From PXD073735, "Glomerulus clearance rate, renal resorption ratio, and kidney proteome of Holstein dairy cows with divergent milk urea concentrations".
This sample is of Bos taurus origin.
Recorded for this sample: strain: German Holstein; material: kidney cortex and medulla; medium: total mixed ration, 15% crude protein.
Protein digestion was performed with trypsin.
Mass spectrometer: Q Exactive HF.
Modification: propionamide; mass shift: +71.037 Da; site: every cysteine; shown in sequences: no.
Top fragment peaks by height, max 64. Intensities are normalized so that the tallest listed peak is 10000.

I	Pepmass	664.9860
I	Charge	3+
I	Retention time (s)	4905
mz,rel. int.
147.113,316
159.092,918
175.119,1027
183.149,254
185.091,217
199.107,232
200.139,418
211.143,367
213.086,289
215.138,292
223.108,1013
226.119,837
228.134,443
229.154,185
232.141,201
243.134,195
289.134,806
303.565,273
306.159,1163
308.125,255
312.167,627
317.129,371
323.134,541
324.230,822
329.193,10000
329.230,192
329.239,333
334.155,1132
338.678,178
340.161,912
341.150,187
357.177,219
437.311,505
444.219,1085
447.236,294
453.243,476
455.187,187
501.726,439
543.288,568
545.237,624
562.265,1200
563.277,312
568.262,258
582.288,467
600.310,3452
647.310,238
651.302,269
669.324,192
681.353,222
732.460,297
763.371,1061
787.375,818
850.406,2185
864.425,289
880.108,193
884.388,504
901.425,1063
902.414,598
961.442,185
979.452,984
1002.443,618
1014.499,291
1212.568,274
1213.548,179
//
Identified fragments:
mz,ion
175.119,y(1)
232.141,y(2)
329.193,y(3)
444.219,y(4)
543.288,y(5)
600.310,y(6)
763.371,y(7)
850.406,y(8)
979.452,y(9)
334.155,b(2)
447.236,b(3)
562.265,b(4)
787.375,b(6)
901.425,b(7)
1014.499,b(8)
312.167,y(3)-NH3
961.442,y(9)-H2O
884.388,b(7)-NH3
1212.568,b(10)-H2O
1213.548,b(10)-NH3
306.159,a(2)
185.091,int DP-CO
200.139,int NL-CO
213.086,int DP
215.138,int LE-CO
226.119,int PQ
228.134,int NL
243.134,int LE
308.125,int SYG
340.161,int PQN
357.177,int NLE
453.243,int PQNL
455.187,int DPQN
582.288,int PQNLE
669.324,int PQNLES
159.092,immonium W
Putative peptide: WFLDPQNLESYGVDPGR, probability 0.99
Mods: none
Formula: C91H129N23O28
Calculated monoisotopic mass: 1991.9377 Da
Mass error: -0.8 ppm
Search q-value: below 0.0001
Protein: Arylacetamide deacetylase (AADAC, Q0P5B7)
Order not shown by the fragments: W1-F2, P5-Q6